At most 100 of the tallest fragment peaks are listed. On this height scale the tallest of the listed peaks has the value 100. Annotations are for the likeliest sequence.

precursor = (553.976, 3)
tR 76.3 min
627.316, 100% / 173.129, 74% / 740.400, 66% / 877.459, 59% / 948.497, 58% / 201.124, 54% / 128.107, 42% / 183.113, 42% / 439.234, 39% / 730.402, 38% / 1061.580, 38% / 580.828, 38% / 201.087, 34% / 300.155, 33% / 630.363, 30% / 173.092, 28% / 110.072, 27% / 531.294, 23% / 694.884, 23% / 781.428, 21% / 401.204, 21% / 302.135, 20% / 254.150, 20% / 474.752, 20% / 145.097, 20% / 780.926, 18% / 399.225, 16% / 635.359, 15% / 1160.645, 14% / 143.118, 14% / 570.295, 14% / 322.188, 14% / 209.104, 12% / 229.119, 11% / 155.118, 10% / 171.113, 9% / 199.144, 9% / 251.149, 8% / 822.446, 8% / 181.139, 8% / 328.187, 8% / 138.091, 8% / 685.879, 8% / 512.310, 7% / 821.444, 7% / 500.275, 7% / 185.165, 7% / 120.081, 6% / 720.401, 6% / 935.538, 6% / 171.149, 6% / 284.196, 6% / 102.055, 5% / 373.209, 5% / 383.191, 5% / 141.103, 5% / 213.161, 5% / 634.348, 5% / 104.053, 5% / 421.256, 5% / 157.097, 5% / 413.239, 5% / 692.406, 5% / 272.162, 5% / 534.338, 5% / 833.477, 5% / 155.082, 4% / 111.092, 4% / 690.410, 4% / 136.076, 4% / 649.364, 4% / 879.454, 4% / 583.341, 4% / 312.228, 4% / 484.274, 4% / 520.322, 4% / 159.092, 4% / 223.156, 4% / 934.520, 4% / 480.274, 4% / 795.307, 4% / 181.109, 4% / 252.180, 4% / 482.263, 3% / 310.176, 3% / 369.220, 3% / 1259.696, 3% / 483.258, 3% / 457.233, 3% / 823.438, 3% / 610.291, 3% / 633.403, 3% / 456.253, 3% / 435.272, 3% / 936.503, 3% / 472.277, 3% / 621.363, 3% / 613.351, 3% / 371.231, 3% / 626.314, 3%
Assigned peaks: 181.14 y1, 369.22 y3, 456.25 y4, 570.30 y6, 627.32 y7, 740.40 y8, 877.46 y9, 439.23 y9^2+, 948.50 y10, 474.75 y10^2+, 1061.58 y11, 531.29 y11^2+, 1160.65 y12, 580.83 y12^2+, 630.36 y13^2+, 694.88 y14^2+, 730.40 y15^2+, 780.93 y16^2+, 201.12 b2, 272.16 b3, 401.20 b4, 500.28 b5, 610.29 y7-17, 621.36 y13-18^2+, 685.88 y14-18^2+, 183.11 b2-18, 254.15 b3-18, 383.19 b4-18, 482.26 b5-18, 173.13 a2, 373.21 a4, 472.28 a5, 143.12 internal-LG-28, 145.10 internal-TA-28, 155.08 internal-TA-18, 171.11 internal-LG, 171.15 internal-VV-28, 173.09 internal-TA, 181.11 internal-AH-28, 185.17 internal-VL-28, 199.14 internal-VV, 201.09 internal-AE, 209.10 internal-AH, 213.16 internal-VL, 223.16 internal-HL-28, 229.12 internal-EV, 251.15 internal-HL, 284.20 internal-VLA, 300.16 internal-AEV, 302.14 internal-TAE, 310.18 internal-EVV-18, 312.23 internal-VVL, 322.19 internal-LAH, 328.19 internal-EVV, 399.23 internal-AEVV, 421.26 internal-VLAH, 435.27 internal-LAHL, 102.06 immonium E, 110.07 immonium H, 781.43 y16^2+ isotope
Call: VTAEVVLAHLGGGSTSR(+6)
Confidence: very strong
Runners-up: none found
PTMs: a heavy SILAC label on R17 | Theoretical neutral mass: 1658.9047 Da | Explained intensity: 84% | Bonds covered: 14 of 16 | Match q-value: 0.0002 | Organism: Homo sapiens | Order not fixed by the main ion series: T15-S16

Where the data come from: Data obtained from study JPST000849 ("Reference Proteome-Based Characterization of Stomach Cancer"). Source species: Homo sapiens. Enzyme: trypsin. Spectra from Q Exactive, fragmentation method HCD.